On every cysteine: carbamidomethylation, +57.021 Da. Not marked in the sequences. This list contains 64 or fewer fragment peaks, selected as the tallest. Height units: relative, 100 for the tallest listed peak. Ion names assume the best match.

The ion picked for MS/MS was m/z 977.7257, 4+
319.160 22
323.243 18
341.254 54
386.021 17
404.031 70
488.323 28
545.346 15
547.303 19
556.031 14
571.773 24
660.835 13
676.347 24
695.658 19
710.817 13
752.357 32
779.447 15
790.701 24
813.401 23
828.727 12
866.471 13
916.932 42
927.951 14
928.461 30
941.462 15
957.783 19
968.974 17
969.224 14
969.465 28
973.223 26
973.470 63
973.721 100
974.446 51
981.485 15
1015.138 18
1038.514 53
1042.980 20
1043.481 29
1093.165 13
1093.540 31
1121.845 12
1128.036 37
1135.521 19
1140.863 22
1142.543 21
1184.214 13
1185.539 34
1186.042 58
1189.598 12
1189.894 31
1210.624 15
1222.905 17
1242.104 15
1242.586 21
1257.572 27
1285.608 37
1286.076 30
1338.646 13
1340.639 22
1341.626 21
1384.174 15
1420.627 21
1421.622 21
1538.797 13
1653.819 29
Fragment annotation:
- 547.303: y4+
- 676.347: y5+ +E
- 813.401: y6+ +H
- 941.462: y7+ +Q
- 1142.543: y9+ +SN
- 571.773: y9++
- 1257.572: y10+ +D
- 1420.627: y11+ +Y
- 710.817: y11++
- 916.932: y15++
- 974.446: y16++ +N[Deamidated]
- 1042.980: y17++ +H
- 695.658: y17+++
- 1128.036: y19++ +GL
- 752.357: y19+++
- 1043.481: y28+++
- 341.254: b3+ +KLV
- 488.323: b4+ +F
- 545.346: b5+ +G
- 779.447: b7+ +SF
- 866.471: b8+ +S
- 1038.514: b10+ +GD
- 1210.624: b12+ +AT
- 1338.646: b13+ +Q
- 1538.797: b15+ +SL
- 1340.639: y23-NH3++
- 323.243: b3-H2O+
- 660.835: b13-H2O++
- 973.223: precursor-NH3++++
- 973.470: precursor-NH3++++ isotope
- 973.721: precursor-NH3++++ 2nd isotope
- 1421.622: y11+ isotope
Peptide candidates:
1. KLVFGSFSGDATQSLNGLHN[Deamidated]GNLKYDSNQHEQLMR selected as M+1 85%
Modifications: deamidation on N20; Intensity explained: 55%; Bond coverage: 20 of 34; Order not fixed by the main ion series: K1-V3, S6-F7, G9-D10, A11-T12, S14-L15, G17-L18, G21-K24, S27-N28, Q32-R35

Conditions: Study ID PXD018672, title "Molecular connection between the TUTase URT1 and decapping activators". The sample analysed here came from Arabidopsis thaliana. The sample was digested using trypsin.